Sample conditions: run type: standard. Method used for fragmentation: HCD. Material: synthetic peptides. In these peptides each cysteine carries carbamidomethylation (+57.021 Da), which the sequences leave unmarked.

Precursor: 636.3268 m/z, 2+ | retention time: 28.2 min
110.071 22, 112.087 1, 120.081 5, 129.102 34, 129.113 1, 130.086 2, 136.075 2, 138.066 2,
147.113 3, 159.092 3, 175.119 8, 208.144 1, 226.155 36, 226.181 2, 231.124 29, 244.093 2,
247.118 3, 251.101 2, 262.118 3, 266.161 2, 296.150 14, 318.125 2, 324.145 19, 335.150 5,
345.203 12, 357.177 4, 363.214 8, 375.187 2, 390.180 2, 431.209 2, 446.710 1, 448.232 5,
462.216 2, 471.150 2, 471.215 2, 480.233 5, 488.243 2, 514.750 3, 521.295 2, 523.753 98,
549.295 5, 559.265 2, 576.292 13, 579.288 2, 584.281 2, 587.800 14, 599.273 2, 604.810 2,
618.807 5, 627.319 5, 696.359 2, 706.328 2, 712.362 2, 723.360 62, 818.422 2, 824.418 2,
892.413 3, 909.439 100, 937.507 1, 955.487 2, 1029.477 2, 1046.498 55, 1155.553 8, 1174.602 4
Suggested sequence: PKHWFQLCR
Confidence: 99%
Mods: only the fixed ones | Molecular formula: C59H86N18O12S | Bond coverage: 8 of 8
Fragment matches:
110.071 22 = imm. H, 112.087 1 = imm. R-17, 120.081 5 = imm. F, 129.102 34 = ?, 129.113 1 = imm. R, 130.086 2 = ?, 136.075 2 = ?, 138.066 2 = ?,
147.113 3 = ?, 159.092 3 = imm. W, 175.119 8 = y1, 208.144 1 = b2-18, 226.155 36 = b2, 226.181 2 = ?, 231.124 29 = ?, 244.093 2 = ?,
247.118 3 = ?, 251.101 2 = ?, 262.118 3 = ?, 266.161 2 = internal-KH, 296.150 14 = internal-HW-28, 318.125 2 = y2-17, 324.145 19 = internal-HW, 335.150 5 = y2,
345.203 12 = b3-18, 357.177 4 = ?, 363.214 8 = b3, 375.187 2 = ?, 390.180 2 = ?, 431.209 2 = y3-17, 446.710 1 = y6-17^2+, 448.232 5 = y3,
462.216 2 = internal-WFQ, 471.150 2 = ?, 471.215 2 = internal-HWF, 480.233 5 = ?, 488.243 2 = ?, 514.750 3 = ?, 521.295 2 = a4, 523.753 98 = y7^2+,
549.295 5 = b4, 559.265 2 = y4-17, 576.292 13 = y4, 579.288 2 = y8-17^2+, 584.281 2 = ?, 587.800 14 = y8^2+, 599.273 2 = internal-HWFQ, 604.810 2 = ?,
618.807 5 = ?, 627.319 5 = p-18^2+, 696.359 2 = b5, 706.328 2 = y5-17, 712.362 2 = ?, 723.360 62 = y5, 818.422 2 = ?, 824.418 2 = b6,
892.413 3 = y6-17, 909.439 100 = y6, 937.507 1 = b7, 955.487 2 = ?, 1029.477 2 = y7-17, 1046.498 55 = y7, 1155.553 8 = ?, 1174.602 4 = y8